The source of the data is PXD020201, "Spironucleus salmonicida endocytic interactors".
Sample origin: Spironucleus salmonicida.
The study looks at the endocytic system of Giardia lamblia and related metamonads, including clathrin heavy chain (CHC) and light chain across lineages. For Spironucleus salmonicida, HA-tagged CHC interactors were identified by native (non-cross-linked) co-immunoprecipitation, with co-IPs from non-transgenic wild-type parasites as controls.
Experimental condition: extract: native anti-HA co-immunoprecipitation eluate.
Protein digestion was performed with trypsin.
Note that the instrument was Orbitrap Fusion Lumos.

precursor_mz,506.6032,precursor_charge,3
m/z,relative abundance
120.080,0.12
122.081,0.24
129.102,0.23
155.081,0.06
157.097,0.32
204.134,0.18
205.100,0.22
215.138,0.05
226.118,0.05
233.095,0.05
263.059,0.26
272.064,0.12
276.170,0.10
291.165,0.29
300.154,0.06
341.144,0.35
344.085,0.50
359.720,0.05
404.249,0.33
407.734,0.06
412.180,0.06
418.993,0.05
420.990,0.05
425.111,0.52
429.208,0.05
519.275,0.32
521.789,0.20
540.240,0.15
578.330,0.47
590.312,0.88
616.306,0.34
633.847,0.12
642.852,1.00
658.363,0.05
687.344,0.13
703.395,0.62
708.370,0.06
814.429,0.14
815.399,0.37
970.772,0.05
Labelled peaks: y2 +GK = 204.134 | y3 +S = 291.165 | y4 +L = 404.249 | y5 +D = 519.275 | y6 +A = 590.312 | y7 +I = 703.395 | b2 +KF = 276.170 | b6 = 616.306 | b7 +A = 687.344 | b8 +Q = 815.399 | y1-H2O = 129.102 | y8-NH3 = 814.429 | int(PG) = 155.081 | int(PGA) = 226.118 | int(IAD) = 300.154 | int(PGAD) = 341.144 | int(PGADA) = 412.180 | int(PGADAQ) = 540.240 | imm F = 120.080
Likeliest peptide: KFPGADAQIADLSGK
Probability: 99%
Other possibilities: nothing close
Mods: none; Formula: C67H108N18O22; Backbone bonds with an ion: 9 of 14; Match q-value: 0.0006; Protein match: Kinase, SCY1 (SS50377_17229, V6LEZ7); Protein's organism: Spironucleus salmonicida; Neutral mass: 1516.788 Da; Order not fixed by the main ion series: K1-F2, P3-D6, G14-K15